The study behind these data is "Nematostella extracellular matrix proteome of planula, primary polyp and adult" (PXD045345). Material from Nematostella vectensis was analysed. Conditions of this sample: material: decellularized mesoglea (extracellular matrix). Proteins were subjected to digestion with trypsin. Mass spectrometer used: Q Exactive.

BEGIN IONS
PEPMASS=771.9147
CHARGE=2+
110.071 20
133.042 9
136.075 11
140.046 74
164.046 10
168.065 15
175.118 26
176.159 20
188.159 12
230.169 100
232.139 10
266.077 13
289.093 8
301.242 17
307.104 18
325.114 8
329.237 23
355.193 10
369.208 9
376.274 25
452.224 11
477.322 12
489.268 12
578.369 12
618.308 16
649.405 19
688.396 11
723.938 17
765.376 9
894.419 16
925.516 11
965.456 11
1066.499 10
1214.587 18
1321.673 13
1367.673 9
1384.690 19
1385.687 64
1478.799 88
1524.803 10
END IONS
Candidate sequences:
  (+229.16)-VC(+57.02)EFEATTK(+229.16) (99%)
Formula: C62[13C]8H113N13[15N]2O21S | Matched intensity: 39% | Cleavages seen: 8 of 8 | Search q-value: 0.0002 | Protein's organism: Nematostella vectensis
Peak identities: imm. C(cam) = 133.042; cleaved tag = 230.169; a(1) = 301.242; b(1) = 329.237; y(1) = 376.274; y(2) = 477.322; b(2) = 489.268; y(3) = 578.369; b(3) = 618.308; y(4) = 649.405; b(4) = 765.376; b(5) = 894.419; y(6) = 925.516; b(6) = 965.456; b(7) = 1066.499; y(8) = 1214.587